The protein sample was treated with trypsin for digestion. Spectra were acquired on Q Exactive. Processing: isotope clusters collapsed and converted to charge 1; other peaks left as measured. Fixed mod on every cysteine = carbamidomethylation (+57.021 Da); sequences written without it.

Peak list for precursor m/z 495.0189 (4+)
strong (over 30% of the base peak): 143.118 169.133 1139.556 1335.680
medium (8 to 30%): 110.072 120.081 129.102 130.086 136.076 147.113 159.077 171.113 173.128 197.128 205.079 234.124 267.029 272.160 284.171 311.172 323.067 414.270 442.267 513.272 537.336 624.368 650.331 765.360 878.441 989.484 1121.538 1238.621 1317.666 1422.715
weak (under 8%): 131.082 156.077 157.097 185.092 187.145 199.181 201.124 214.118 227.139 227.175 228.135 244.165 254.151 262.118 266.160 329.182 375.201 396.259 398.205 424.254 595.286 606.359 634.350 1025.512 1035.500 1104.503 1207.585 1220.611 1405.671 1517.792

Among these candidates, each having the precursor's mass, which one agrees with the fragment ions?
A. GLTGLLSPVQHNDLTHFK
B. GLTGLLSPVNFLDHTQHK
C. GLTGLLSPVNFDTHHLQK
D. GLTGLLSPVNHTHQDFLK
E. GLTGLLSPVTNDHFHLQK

Option: B; peptide: GLTGLLSPVNFLDHTQHK. Matched b and y fragment ions: 9 for A, 15 for B, 12 for C, 11 for D and 9 for E.

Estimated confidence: almost certain, 99%
Identified fragments: 110.07: imm. H; 120.08: imm. F; 129.10: y1-H2O; 130.09: y1-NH3; 131.08: internal TG-CO; 143.12: a2; 147.11: y1; 157.10: internal SP-CO; 159.08: internal TG; 169.13: internal PV-CO; 171.11: b2; 173.13: internal LS-CO; 185.09: internal SP; 197.13: internal PV; 199.18: internal LL-CO; 201.12: internal LS; 214.12: internal VN; 227.18: internal LL; 234.12: internal NF-CO; 244.17: a3; 254.15: b3-H2O; 262.12: internal NF; 266.16: y2-H2O; 272.16: b3; 284.17: y2; 311.17: b4-H2O; 329.18: b4; 375.20: internal NFL; 398.21: internal SPVN; 414.27: a5; 424.25: b5-H2O; 442.27: b5; 513.27: y4; 537.34: b6-H2O; 624.37: b7-H2O; 650.33: y5; 765.36: y6; 878.44: y7; 1025.51: y8; 1121.54: y9-H2O; 1139.56: y9; 1220.61: y10-H2O; 1238.62: y10; 1317.67: y11-H2O; 1335.68: y11; 1405.67: y12-NH3; 1422.72: y12; 1517.79: y13-H2O